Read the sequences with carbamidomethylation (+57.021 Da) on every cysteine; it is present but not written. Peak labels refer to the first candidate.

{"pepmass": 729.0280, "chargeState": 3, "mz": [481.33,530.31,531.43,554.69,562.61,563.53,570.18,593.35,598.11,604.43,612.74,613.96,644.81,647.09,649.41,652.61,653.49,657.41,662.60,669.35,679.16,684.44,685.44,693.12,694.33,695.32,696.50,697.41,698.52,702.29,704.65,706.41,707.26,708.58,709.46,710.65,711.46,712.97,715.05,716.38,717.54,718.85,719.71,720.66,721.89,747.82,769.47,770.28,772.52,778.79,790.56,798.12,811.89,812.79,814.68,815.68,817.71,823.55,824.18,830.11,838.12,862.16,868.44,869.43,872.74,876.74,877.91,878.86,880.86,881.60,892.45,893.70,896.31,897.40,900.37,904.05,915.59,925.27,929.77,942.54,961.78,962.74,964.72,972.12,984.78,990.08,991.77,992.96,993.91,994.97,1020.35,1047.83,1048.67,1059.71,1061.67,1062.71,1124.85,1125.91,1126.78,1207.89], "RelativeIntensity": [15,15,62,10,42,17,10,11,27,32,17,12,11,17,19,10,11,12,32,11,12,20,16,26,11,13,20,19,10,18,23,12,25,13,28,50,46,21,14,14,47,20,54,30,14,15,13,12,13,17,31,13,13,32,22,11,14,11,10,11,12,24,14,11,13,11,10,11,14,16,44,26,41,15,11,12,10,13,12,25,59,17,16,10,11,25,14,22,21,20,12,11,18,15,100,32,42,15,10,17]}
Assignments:
ion	m/z
y5	562.61
y6 +S	649.41
y10	1061.67
y10^2	531.43
y17^2	972.12
b7	814.68
b8 +F	961.78
b9 +Y	1124.85
b11^2 +PA	647.09
b12^2 +D	704.65
b14^2 +ES	812.79
b18^2	1020.35
y5+i	563.53
b7+i	815.68
b8+i	962.74
y10+i	1062.71
b9+i	1125.91
Match: NKPVVLYFYPADESPGCTK
Probability: 99%
Modifications: only the fixed ones | Calculated mass: 2184.0561 Da | Bond coverage: 9 of 18 | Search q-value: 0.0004 | Source protein: thioredoxin-dependent peroxiredoxin (SELMODRAFT_105456, D8RQ35) | Taxon: Selaginella moellendorffii

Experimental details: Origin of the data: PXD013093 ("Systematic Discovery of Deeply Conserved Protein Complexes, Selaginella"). Source organism: Selaginella moellendorffii. The sample: run type: fraction series; material: green tissue; extract: native protein extract, size exclusion chromatography; fraction: SEC fraction 30. Proteins were cut into peptides with trypsin. Note that the instrument was Orbitrap Fusion Lumos. The fragment scans are low resolution (about ±0.5 m/z).